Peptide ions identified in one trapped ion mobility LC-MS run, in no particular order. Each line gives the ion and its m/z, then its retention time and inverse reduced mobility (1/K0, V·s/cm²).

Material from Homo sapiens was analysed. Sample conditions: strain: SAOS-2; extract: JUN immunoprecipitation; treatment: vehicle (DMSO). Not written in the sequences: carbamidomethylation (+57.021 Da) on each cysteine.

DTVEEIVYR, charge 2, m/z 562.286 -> 1/K0 0.844, RT 41.0 min
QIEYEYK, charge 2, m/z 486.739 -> 1/K0 0.799, RT 20.1 min
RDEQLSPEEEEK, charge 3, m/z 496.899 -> 1/K0 0.790, RT 12.9 min
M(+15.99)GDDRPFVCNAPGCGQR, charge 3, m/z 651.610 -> 1/K0 0.763, RT 22.2 min
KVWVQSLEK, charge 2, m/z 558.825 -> 1/K0 0.833, RT 24.0 min
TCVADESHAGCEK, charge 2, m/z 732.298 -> 1/K0 0.953, RT 10.0 min
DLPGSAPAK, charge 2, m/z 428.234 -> 1/K0 0.727, RT 15.4 min
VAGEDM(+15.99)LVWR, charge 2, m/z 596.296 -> 1/K0 0.859, RT 40.5 min
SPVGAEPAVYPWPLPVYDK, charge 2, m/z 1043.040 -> 1/K0 1.129, RT 79.1 min
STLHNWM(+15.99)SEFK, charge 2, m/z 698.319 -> 1/K0 0.947, RT 30.9 min
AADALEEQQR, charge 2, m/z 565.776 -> 1/K0 0.821, RT 12.9 min
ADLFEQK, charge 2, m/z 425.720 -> 1/K0 0.742, RT 22.0 min
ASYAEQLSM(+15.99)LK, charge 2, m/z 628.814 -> 1/K0 0.909, RT 39.1 min
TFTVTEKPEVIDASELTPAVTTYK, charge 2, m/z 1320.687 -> 1/K0 1.259, RT 69.2 min
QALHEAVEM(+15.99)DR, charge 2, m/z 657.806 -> 1/K0 0.871, RT 12.6 min
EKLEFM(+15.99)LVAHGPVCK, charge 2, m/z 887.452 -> 1/K0 1.049, RT 39.4 min
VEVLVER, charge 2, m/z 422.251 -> 1/K0 0.739, RT 24.4 min
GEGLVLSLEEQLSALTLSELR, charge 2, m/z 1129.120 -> 1/K0 1.219, RT 93.7 min
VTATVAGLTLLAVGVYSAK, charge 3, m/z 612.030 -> 1/K0 0.932, RT 83.2 min
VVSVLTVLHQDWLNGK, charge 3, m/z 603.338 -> 1/K0 0.821, RT 78.0 min
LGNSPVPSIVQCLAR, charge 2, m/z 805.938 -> 1/K0 1.010, RT 69.4 min
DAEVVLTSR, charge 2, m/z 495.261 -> 1/K0 0.798, RT 26.3 min
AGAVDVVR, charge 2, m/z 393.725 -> 1/K0 0.739, RT 15.5 min
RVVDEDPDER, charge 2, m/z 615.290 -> 1/K0 0.857, RT 11.9 min
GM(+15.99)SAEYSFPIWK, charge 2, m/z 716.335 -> 1/K0 0.921, RT 62.8 min
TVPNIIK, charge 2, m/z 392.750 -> 1/K0 0.735, RT 26.1 min
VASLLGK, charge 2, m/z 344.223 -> 1/K0 0.674, RT 20.8 min
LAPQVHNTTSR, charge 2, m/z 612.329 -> 1/K0 0.875, RT 10.9 min
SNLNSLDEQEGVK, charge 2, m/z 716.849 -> 1/K0 0.929, RT 25.5 min
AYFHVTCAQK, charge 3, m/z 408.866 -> 1/K0 0.717, RT 18.4 min
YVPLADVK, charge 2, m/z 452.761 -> 1/K0 0.778, RT 30.2 min
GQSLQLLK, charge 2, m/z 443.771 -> 1/K0 0.751, RT 30.5 min